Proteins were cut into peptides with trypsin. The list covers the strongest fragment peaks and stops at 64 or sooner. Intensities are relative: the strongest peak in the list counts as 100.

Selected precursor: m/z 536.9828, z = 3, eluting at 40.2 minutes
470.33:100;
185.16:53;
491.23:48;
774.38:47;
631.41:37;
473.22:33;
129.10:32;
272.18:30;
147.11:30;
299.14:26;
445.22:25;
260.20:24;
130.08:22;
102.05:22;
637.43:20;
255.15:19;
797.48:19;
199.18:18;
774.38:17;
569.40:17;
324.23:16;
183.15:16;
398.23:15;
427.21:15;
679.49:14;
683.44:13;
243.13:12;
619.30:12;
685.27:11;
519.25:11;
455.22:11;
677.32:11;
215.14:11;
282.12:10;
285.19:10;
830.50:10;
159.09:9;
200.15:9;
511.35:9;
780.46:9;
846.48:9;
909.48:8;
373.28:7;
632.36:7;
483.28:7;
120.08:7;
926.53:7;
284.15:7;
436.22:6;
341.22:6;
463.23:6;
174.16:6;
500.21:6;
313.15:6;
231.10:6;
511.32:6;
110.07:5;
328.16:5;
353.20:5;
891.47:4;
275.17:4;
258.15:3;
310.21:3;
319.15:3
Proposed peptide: LVQGLATENNVPLIK
Conf.: high
PTMs: none
Calculated mass: 1607.9247 Da
Bond coverage: 10 of 14
Neutral mass: 1607.927 Da
Order not shown by the fragments: L1-Q3, G4-L5, A6-T7
Labelled peaks: immonium E at 102.05, y1 at 147.11, a2 at 185.16, y2 at 260.20, int. VPL at 310.21, int. PLI at 324.23, int. NNV at 328.16, b3 at 341.22, y3 at 373.28, y4 at 470.33, b5 at 511.32, y5 at 569.40, y6 at 683.44, y7-NH3 at 780.46, y7 at 797.48, y8 at 926.53